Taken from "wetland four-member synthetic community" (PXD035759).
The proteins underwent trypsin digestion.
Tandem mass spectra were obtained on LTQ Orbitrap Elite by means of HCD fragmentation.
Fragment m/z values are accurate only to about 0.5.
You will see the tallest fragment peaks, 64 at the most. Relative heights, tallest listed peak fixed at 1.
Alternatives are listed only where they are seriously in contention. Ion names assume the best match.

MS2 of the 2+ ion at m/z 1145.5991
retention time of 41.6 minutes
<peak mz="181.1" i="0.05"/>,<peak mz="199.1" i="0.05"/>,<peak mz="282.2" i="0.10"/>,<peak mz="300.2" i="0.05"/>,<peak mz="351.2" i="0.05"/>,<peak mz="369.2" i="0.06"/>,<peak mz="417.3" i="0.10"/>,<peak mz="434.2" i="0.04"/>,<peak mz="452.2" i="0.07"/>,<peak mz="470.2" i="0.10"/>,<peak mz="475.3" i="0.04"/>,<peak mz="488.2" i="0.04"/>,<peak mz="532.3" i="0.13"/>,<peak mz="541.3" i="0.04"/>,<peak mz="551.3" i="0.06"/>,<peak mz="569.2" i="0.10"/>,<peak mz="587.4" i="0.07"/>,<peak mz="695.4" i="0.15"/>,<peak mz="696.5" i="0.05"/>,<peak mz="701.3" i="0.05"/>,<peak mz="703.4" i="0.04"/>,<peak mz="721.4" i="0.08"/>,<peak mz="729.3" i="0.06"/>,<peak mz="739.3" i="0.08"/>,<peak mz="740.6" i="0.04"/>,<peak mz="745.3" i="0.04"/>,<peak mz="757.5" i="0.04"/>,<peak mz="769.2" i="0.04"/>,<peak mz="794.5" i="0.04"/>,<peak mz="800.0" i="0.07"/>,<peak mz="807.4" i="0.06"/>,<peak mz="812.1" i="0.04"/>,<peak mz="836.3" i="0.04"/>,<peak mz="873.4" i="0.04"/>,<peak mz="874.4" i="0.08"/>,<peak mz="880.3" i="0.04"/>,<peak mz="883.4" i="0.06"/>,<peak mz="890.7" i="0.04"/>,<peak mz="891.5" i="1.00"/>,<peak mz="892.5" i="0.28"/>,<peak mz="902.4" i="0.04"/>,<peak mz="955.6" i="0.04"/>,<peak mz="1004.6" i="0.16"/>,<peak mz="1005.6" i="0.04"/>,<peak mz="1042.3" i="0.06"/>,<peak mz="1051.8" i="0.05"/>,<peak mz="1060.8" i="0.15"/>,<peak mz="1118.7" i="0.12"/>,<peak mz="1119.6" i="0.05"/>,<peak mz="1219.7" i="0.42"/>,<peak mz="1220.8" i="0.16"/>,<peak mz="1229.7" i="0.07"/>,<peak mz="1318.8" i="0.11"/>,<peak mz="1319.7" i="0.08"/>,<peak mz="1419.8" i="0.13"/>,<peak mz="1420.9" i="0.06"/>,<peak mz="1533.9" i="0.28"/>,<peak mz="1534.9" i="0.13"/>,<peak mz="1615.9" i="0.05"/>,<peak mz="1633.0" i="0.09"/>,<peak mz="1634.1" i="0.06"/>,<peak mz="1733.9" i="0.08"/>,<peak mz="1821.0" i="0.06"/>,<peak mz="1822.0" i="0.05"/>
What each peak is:
891.5  y8
1219.7  y11
1533.9  y14
892.5  y8 isotope
1004.6  y9
1220.8  y11 isotope
1060.8  y20++
695.4  y6
532.3  y5
1534.9  y14 isotope
1419.8  y13
1118.7  y10
1318.8  y12
470.2  b5
417.3  y4
1633.0  y15
1733.9  y16
1319.7  y12 isotope
369.2  b4
1821.0  y17
1420.9  y13 isotope
1634.1  y15 isotope
696.5  y6 isotope
351.2  b4-H2O
1119.6  y10 isotope
1822.0  y17 isotope
1615.9  y15-NH3
955.6  b10-NH3
873.4  y8-H2O
757.5  b8
794.5  y7
1005.6  y9 isotope
Ranked matches:
1. GLPTTSTVNTVTNIPVYDNGVK (99%)
Mods: none | Precursor error: -0.7 ppm | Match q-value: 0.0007 | Species: Ruminiclostridium cellulolyticum | Neutral mass: 2289.184 Da | Termini: one end was not made by the enzyme